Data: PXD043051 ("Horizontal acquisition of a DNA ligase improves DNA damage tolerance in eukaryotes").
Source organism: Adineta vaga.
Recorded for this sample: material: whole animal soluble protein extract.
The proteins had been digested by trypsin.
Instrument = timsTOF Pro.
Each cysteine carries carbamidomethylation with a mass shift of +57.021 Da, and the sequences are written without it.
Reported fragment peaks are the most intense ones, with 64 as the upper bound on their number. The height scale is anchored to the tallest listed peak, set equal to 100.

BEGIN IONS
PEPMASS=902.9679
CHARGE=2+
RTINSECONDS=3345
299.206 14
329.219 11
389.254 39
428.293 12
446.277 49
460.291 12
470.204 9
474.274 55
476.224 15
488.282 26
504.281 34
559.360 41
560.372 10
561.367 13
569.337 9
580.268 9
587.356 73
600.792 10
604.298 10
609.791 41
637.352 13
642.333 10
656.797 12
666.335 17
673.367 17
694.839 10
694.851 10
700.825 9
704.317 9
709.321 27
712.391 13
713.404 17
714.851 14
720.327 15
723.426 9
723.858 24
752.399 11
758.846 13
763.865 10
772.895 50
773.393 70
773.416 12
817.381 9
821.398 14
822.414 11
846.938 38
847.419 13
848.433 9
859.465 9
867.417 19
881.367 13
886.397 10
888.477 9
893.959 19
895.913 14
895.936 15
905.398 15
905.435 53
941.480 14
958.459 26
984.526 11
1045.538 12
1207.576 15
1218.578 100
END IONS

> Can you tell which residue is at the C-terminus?
Arginine, symbol R.

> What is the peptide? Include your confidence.
- IFVGGLPYHTTDDTLR (0.99)

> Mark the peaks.
y3 389.25; y4 504.28; y7 821.40; y8 958.46; y10 1218.58; y10²⁺ 609.79; y11²⁺ 666.34; y12²⁺ 694.84; y14²⁺ 772.90; b5 474.27; b6 587.36; b9 984.53; y10-H2O²⁺ 600.79; y13-NH3²⁺ 714.85; b6-H2O 569.34; b12-H2O²⁺ 642.33; a5 446.28; a6 559.36; precursor-H2O²⁺ 893.96; y14²⁺+i 773.39